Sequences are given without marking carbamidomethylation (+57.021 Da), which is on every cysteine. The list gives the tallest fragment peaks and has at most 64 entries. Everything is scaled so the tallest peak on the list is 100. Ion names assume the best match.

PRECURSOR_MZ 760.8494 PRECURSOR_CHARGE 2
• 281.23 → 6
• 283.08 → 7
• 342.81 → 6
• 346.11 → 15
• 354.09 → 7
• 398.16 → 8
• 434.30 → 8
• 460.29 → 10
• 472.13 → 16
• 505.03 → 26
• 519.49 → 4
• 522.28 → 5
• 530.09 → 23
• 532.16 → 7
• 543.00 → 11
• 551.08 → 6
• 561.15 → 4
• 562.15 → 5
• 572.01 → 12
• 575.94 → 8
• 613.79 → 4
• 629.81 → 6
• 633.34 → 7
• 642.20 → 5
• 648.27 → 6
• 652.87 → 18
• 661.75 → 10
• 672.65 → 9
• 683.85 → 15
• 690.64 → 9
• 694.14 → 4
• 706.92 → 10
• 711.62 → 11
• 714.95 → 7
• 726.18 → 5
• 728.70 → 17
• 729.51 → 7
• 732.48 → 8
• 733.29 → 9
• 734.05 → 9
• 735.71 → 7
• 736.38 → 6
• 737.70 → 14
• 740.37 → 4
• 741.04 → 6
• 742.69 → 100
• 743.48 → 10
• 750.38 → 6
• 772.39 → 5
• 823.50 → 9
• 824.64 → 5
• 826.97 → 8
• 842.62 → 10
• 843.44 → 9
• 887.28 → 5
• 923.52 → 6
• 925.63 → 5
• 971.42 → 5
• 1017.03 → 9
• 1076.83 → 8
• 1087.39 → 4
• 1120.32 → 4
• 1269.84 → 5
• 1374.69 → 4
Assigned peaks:
434.30	y4
505.03	y5 +A
842.62	y8 +AHE
652.87	y12++
346.11	b3 +TDE
532.16	b5 +VS
750.38	b7 +M(+15.99)A
887.28	b8 +H
1087.39	b10 +EA
1374.69	b13 +TVS
971.42	y9-H2O
Candidate: TDEVSM(+15.99)AHEATVSK
Confidence in the match: confident, 99%
Calculated monoisotopic mass: 1519.6824 Da
Precursor mass error: +1.2 ppm
Cleavages seen: 9 of 13
Neutral mass: 1519.684 Da
Residues the ladder does not order: T1-D2, V4-S5, T11-S13

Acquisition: Species: Cutibacterium granulosum DSM 20700. Protease for the digest: trypsin. Peptides were fragmented with CID and the spectra were recorded on Orbitrap Fusion Lumos. Fragment masses are of low resolution, good to about 0.5 m/z.